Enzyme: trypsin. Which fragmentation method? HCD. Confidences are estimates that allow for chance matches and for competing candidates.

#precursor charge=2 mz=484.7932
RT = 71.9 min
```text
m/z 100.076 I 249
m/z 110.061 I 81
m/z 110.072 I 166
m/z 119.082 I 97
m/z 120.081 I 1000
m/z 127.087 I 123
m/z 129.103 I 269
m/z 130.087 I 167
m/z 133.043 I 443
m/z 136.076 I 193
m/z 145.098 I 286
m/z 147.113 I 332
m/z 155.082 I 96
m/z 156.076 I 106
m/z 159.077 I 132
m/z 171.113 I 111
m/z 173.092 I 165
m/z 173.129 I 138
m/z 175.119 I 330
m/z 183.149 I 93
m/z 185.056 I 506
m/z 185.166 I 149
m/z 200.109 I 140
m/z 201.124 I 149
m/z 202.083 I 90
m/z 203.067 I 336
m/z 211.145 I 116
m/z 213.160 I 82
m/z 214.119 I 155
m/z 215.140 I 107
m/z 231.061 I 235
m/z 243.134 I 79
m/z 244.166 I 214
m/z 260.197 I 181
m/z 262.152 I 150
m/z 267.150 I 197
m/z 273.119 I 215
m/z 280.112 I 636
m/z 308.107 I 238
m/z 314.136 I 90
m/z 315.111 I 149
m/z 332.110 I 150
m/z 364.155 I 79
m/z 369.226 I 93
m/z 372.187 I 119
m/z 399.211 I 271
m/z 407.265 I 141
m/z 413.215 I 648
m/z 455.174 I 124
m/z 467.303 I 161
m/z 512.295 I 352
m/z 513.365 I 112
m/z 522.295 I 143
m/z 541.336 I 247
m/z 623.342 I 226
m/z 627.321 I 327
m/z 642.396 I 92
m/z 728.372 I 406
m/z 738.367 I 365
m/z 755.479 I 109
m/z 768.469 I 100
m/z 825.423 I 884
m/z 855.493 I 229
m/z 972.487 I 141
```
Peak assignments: 147.113 (y1), 129.103 (y1-H2O), 541.336 (y5), 855.493 (y8), 244.166 (y2), 130.087 (y1-NH3), 201.124 (b2), 173.129 (a2), 768.469 (y7)
Matches:
- ISNLPSLPK - 0.90
Chemical formula: C44H77N11O13
Theoretical neutral mass: 967.5702 Da
Bonds covered: 5 of 8
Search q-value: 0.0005
Residues the ladder does not order: N3-L4, P5-L7